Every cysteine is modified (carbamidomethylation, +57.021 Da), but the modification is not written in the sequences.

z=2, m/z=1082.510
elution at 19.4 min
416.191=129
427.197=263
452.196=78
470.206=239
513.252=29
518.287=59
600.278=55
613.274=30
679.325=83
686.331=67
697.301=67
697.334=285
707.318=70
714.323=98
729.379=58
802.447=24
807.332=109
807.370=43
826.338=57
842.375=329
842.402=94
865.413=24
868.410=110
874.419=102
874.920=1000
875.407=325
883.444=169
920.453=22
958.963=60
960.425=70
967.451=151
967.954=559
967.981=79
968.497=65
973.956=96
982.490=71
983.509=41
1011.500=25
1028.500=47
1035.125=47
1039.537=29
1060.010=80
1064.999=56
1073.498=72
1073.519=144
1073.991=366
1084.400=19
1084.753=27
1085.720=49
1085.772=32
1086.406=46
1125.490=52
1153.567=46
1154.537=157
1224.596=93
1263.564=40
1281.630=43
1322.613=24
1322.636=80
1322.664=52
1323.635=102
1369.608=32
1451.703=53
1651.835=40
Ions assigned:
y(3): 470.206
y(6): 697.334
y(8): 883.444
y(9): 982.490
y(10): 1039.537
y(11): 1154.537
y(13): 1322.636
y(17)++: 874.920
y(18)++: 967.954
b(3): 416.191
b(4): 513.252
b(5): 600.278
b(6): 714.323
b(7): 842.375
b(10): 1125.490
y(3)-H2O: 452.196
y(8)-H2O: 865.413
y(18)-H2O++: 958.963
b(6)-NH3: 697.301
b(12)-H2O: 1263.564
prec-H2O++: 1073.498
prec-NH3++: 1073.991
y(13) M+1: 1323.635
Proposed peptides:
1. TQWPSNQPAN[Deamidated]GVSVGGLYCK - more likely than not, 70%

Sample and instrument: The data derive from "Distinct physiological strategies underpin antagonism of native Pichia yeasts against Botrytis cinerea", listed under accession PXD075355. Species listed for the study: Pichia kudriavzevii and Pichia kluyveri. Digest: trypsin. Mass spectrometer: timsTOF Pro.